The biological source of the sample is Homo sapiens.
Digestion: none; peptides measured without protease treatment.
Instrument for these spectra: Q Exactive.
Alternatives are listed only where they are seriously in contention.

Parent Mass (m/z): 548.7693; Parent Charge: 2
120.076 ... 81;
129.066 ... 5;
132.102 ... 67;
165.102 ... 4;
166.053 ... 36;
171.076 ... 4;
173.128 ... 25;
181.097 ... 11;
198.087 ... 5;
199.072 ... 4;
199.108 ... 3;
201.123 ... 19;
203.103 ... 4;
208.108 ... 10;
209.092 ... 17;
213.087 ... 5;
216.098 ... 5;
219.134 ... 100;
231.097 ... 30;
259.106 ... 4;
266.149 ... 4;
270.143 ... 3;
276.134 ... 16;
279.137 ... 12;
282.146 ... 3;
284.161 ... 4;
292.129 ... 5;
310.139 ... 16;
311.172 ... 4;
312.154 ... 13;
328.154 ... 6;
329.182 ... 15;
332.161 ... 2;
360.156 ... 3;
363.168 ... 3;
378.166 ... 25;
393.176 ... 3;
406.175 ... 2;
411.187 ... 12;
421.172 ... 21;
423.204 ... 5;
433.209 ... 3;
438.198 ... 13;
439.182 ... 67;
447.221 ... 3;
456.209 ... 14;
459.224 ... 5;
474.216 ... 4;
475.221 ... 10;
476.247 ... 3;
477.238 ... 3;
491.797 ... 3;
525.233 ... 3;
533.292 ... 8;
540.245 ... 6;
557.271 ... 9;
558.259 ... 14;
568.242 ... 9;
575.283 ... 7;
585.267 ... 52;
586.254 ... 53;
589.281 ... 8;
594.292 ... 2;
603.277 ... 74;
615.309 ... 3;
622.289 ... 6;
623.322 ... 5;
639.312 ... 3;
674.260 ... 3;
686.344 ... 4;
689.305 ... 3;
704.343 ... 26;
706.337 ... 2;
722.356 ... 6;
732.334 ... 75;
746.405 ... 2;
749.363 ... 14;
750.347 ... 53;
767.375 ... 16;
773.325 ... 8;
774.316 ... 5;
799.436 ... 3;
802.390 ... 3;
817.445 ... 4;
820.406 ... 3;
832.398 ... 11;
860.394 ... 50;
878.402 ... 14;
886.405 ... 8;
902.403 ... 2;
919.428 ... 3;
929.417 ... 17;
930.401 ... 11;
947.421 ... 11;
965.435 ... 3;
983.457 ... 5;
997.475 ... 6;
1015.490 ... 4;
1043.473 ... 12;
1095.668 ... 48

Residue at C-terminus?
L/I, leucine or isoleucine.

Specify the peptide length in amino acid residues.
Its length is 9 residues.

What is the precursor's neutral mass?
The calculation (m/z − 1.00728) × 2 returns 1095.524 Da.

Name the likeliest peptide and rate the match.
QPTEFFQSL
P(correct): 99%
Runners-up: nothing close

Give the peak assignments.
y1	132.102
y2	219.134
b4	456.209
b5	603.277
b6	750.347
b7	878.402
b8	965.435
y2-H2O	201.123
y3-H2O	329.182
y4-H2O	476.247
y4-NH3	477.238
y5-H2O	623.322
b2-H2O	208.108
b2-NH3	209.092
b3-NH3	310.139
b4-H2O	438.198
b4-NH3	439.182
b5-H2O	585.267
b5-NH3	586.254
b6-H2O	732.334
b7-H2O	860.394
b8-H2O	947.421
a5	575.283
PT-H2O internal	181.097
QS-H2O internal	198.087
PT internal	199.108
TE-CO internal	203.103
TE-H2O internal	213.087
QS internal	216.098
TE internal	231.097
FQ internal	276.134
TEF-H2O internal	360.156
FQS internal	363.168
TEF internal	378.166
FFQ internal	423.204
PTEF internal	475.221
TEFF internal	525.233
PTEFF internal	622.289

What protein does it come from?
Proteasome subunit beta type-8 (PSMB8, P28062), residues 49 to 57.

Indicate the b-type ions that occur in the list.
b4, b5, b6, b7 and b8.

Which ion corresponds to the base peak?
The ion y2 gives the peak at m/z 219.134; it corresponds to the last 2 residues (SL), charge 1+.